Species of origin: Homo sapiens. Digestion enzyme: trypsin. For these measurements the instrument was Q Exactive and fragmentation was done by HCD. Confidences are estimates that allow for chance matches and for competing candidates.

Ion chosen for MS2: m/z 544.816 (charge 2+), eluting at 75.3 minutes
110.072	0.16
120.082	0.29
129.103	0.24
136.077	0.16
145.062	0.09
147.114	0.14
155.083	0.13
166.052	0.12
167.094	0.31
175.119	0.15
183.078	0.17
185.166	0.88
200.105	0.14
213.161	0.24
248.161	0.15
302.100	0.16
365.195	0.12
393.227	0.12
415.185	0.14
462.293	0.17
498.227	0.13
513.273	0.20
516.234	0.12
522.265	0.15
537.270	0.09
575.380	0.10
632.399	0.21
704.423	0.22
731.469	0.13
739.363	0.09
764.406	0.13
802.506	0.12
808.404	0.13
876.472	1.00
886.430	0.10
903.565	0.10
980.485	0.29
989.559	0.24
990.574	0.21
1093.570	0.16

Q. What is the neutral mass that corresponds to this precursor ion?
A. 1087.617 Da, obtained as 2 × (m/z − 1.00728).

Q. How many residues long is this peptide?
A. The peptide has 9 residues.

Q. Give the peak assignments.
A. {"y1": 147.114, "y2": 248.161, "y4": 462.293, "y5": 575.380, "y6": 704.423, "y7": 876.472, "y8": 989.559, "b2": 213.161, "y1-H2O": 129.103, "a2": 185.166, "internal LD(cam)E": 415.185, "internal D(cam)ELT": 516.234}

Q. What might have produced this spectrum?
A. VLD(cam)ELTLTK, probability 0.85; or something unlisted, probability 0.15

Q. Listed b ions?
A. b2.

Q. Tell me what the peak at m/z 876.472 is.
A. mz=876.472; ion=y7; description=the last 7 residues (DELTLTK), charge 1+